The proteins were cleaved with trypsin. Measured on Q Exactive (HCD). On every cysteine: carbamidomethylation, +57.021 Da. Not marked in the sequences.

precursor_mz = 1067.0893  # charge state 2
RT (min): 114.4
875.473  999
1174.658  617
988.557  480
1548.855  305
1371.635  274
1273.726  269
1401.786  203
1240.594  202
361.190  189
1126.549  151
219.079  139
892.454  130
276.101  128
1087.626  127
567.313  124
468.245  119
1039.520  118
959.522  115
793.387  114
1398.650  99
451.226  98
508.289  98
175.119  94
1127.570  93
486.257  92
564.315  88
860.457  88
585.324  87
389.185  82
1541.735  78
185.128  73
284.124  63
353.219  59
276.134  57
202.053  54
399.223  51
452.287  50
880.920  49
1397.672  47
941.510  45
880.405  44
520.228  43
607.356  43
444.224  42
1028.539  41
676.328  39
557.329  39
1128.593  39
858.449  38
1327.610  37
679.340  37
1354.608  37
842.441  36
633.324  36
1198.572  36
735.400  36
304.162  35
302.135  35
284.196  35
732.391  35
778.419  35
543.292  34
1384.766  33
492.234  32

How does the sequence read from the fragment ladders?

The precursor sits at m/z 1067.0893 with charge 2+, so the neutral mass is 2132.164 Da.

With water plus a proton (19.018) as the starting point, the y ladder from the C-terminus reads:
y1 175.119: +156.101 = R
y 508.289: +333.170 = a gap of unknown composition
y 607.356: +99.067 = V
y 778.419: +171.063 = maybe G + N; order not shown
y 875.473: +97.054 = P
y 988.557: +113.084 = L/I
y 1087.626: +99.069 = V
y 1174.658: +87.032 = S
y 1273.726: +99.068 = V
y 1401.786: +128.060 = Q
y 1548.855: +147.069 = F
From the end of the y ladder to the whole peptide (MH+): 584.32 = a gap of unknown composition

b ladder, read from the N-terminal end, beginning with a proton (1.007):
b2 185.128: +184.121 = maybe A + L/I; order not shown
b3 284.196: +99.068 = V
b4 399.223: +115.027 = D
b5 486.257: +87.034 = S
b6 585.324: +99.067 = V
b7 732.391: +147.067 = F
b8 860.457: +128.066 = Q
b9 959.522: +99.065 = V

From these steps alone: [184.121]VDSVFQVSVLP[171.063]V[333.170]R. L is written for L/I.

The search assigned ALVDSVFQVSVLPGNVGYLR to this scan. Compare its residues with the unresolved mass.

184.121: AL, 184.121 by calculation
171.063: GN, 171.064 by calculation
333.170: GYL, 333.169 by calculation
Whole peptide: calculated 2132.163 Da, measured 2132.164.

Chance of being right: 0.99
Labelled peaks:
  175.119 y(1)+
  185.128 b(2)+
  276.134 internal FQ
  284.124 internal VDS-H2O
  284.196 b(3)+
  302.135 internal VDS
  399.223 b(4)+
  468.245 b(5)-H2O+
  486.257 b(5)+
  508.289 y(4)+
  557.329 a(6)+
  567.313 b(6)-H2O+
  585.324 b(6)+
  607.356 y(5)+
  732.391 b(7)+
  778.419 y(7)+
  842.441 b(8)-H2O+
  858.449 y(8)-NH3+
  860.457 b(8)+
  875.473 y(8)+
  941.510 b(9)-H2O+
  959.522 b(9)+
  988.557 y(9)+
  1028.539 b(10)-H2O+
  1087.626 y(10)+
  1128.593 b(11)-NH3+
  1174.658 y(11)+
  1273.726 y(12)+
  1384.766 y(13)-NH3+
  1401.786 y(13)+
  1548.855 y(14)+